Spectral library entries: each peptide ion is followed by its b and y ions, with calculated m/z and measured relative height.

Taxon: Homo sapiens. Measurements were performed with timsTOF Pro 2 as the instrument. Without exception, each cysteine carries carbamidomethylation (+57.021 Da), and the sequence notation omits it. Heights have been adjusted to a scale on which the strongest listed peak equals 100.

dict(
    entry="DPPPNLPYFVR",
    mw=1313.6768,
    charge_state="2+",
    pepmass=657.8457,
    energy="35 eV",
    ions=[(407.193, 83, "b4"), (634.320, 100, "b6"), (681.372, 68, "y5"), (794.456, 84, "y6"), (908.499, 47, "y7"), (1005.552, 78, "y8"), (1102.604, 72, "y9")]
)

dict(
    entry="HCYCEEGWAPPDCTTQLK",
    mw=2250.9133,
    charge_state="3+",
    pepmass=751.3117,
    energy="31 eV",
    ions=[(260.197, 62, "y2"), (530.261, 100, "y9^2+"), (561.692, 32, "b8^2+"), (590.351, 58, "y5"), (597.211, 10, "b9^2+"), (621.191, 29, "b4"), (750.233, 28, "b5"), (865.408, 24, "y7"), (879.276, 60, "b6"), (936.297, 36, "b7"), (962.461, 78, "y8"), (1059.514, 13, "y9"), (1122.377, 75, "b8"), (1130.551, 39, "y10"), (1193.414, 51, "b9")]
)

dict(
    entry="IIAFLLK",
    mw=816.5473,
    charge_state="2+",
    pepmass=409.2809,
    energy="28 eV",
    ions=[(298.213, 100, "b3"), (445.281, 89, "b4"), (520.349, 94, "y4"), (591.386, 59, "y5"), (704.471, 66, "y6")]
)

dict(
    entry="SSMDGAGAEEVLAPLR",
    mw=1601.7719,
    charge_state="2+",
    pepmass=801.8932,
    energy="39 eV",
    ions=[(385.256, 76, "y3"), (421.139, 49, "b4"), (456.293, 74, "y4"), (549.197, 27, "b6"), (569.377, 62, "y5"), (606.219, 100, "b7"), (668.445, 70, "y6"), (677.256, 59, "b8"), (797.488, 41, "y7"), (806.299, 25, "b9"), (926.531, 30, "y8"), (935.341, 31, "b10"), (1054.589, 35, "y10"), (1125.626, 15, "y11"), (1182.648, 38, "y12"), (1218.531, 32, "b13"), (1297.675, 48, "y13"), (1428.715, 4, "y14")]
)

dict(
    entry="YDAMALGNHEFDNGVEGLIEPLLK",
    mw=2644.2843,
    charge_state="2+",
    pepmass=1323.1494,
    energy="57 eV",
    ions=[(470.334, 67, "y4"), (712.460, 44, "y6"), (825.544, 100, "y7"), (973.420, 82, "b9"), (1249.531, 42, "b11")]
)

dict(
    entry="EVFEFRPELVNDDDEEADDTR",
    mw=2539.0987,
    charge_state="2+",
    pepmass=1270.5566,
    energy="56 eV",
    ions=[(276.167, 75, "y2"), (391.194, 54, "y3"), (505.229, 100, "b4"), (577.258, 72, "y5"), (652.298, 61, "b5"), (706.300, 64, "y6"), (808.399, 53, "b6"), (835.343, 70, "y7"), (950.370, 54, "y8"), (1034.494, 41, "b8"), (1065.397, 34, "y9"), (1147.578, 33, "b9"), (1180.424, 62, "y10"), (1360.690, 69, "b11"), (1475.717, 27, "b12")]
)

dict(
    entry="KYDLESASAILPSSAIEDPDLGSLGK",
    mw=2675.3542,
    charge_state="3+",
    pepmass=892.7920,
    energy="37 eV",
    ions=[(204.134, 48, "y2"), (317.218, 54, "y3"), (407.193, 24, "b3"), (483.232, 10, "b9^2+"), (539.774, 55, "b10^2+"), (572.298, 64, "y11^2+"), (574.356, 41, "y6"), (596.316, 100, "b11^2+"), (644.843, 75, "b12^2+"), (649.319, 30, "b5"), (731.875, 43, "b14^2+"), (743.375, 75, "y15^2+"), (767.393, 55, "b15^2+"), (786.436, 30, "y8"), (799.917, 34, "y16^2+"), (807.388, 48, "b7"), (823.935, 50, "b16^2+"), (901.463, 57, "y9"), (965.457, 50, "b9"), (1030.505, 45, "y10"), (1078.542, 51, "b10"), (1143.589, 62, "y11"), (1191.626, 32, "b11"), (1214.626, 39, "y12"), (1301.658, 32, "y13"), (1388.690, 9, "y14"), (1485.743, 21, "y15")]
)

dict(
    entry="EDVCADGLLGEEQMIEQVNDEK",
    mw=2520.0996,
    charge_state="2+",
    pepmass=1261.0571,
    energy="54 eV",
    ions=[(391.182, 57, "y3"), (504.176, 59, "b4"), (505.225, 29, "y4"), (575.213, 52, "b5"), (604.294, 41, "y5"), (690.240, 71, "b6"), (732.352, 72, "y6"), (747.261, 46, "b7"), (860.345, 59, "b8"), (861.395, 100, "y7"), (973.430, 62, "b9"), (974.479, 39, "y8"), (1105.519, 97, "y9"), (1362.621, 6, "y11"), (1491.663, 44, "y12"), (1548.685, 58, "y13"), (1660.719, 41, "b15")]
)

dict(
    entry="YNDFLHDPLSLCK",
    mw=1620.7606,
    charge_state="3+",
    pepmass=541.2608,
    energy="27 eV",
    ions=[(307.143, 89, "y2"), (420.228, 67, "y3"), (485.245, 87, "y8^2+"), (507.260, 99, "y4"), (615.321, 56, "y10^2+"), (672.834, 66, "y11^2+"), (717.396, 38, "y6"), (729.856, 100, "y12^2+"), (832.423, 52, "y7"), (905.379, 49, "b7"), (969.482, 38, "y8")]
)

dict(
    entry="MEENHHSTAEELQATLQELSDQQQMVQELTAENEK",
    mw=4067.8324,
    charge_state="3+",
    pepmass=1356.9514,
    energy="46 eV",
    ions=[(590.278, 63, "y5"), (641.235, 22, "b5"), (691.326, 52, "y6"), (778.294, 33, "b6"), (804.410, 50, "y7"), (865.326, 39, "b7"), (933.452, 44, "y8"), (975.437, 100, "b17^2+"), (1061.511, 63, "y9"), (1096.500, 82, "b19^2+"), (1140.016, 58, "b20^2+"), (1160.579, 60, "y10"), (1166.453, 35, "b10"), (1197.529, 57, "b21^2+")]
)